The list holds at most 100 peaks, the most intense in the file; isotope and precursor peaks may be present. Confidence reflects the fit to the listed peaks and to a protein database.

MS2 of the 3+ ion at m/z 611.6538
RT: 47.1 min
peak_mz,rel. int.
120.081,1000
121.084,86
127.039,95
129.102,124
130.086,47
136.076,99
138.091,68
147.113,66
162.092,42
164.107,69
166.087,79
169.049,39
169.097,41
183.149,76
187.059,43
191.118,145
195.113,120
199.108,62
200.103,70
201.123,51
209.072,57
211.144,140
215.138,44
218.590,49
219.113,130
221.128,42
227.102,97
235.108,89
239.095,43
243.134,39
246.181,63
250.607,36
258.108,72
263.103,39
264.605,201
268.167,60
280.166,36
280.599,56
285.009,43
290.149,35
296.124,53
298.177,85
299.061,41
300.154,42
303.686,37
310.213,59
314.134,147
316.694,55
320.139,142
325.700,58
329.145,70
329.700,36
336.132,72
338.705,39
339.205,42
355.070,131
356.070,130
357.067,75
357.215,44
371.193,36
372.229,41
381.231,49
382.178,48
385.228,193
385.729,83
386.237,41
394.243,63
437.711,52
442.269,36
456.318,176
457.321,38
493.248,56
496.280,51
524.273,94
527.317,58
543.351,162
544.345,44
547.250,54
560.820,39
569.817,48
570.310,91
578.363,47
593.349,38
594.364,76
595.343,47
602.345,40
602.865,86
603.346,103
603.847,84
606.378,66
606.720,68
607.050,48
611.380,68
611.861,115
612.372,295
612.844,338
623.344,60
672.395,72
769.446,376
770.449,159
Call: AFAQELADAFPESPLVK 99%
Modifications: none
Elemental formula: C85H129N19O26
Theoretical neutral mass: 1831.9356 Da
Bonds covered: 9 of 16
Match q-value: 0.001
Interpreted peaks:
* 147.11 = y1
* 246.18 = y2
* 456.32 = y4
* 543.35 = y5
* 672.40 = y6
* 769.45 = y7
* 385.23 = y7(2+)
* 219.11 = b2
* 290.15 = b3
* 547.25 = b5
* 129.10 = y1-18
* 130.09 = y1-17
* 191.12 = a2
* 258.11 = internal-ADA
* 280.17 = internal-SPL-18
* 296.12 = internal-PES-18
* 298.18 = internal-SPL
* 300.15 = internal-LAD
* 310.21 = internal-PLV
* 314.13 = internal-PES
* 329.15 = internal-AQE
* 371.19 = internal-QEL
* 524.27 = internal-PESPL
* 623.34 = internal-PESPLV
* 120.08 = immonium F
* 121.08 = immonium F iso1
* 385.73 = y7(2+) iso1
* 457.32 = y4 iso1
* 770.45 = y7 iso1

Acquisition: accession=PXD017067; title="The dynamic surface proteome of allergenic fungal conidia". The sample: organism: Alternaria alternata; material: resting conidia. Digestion: trypsin. Acquired on Q Exactive.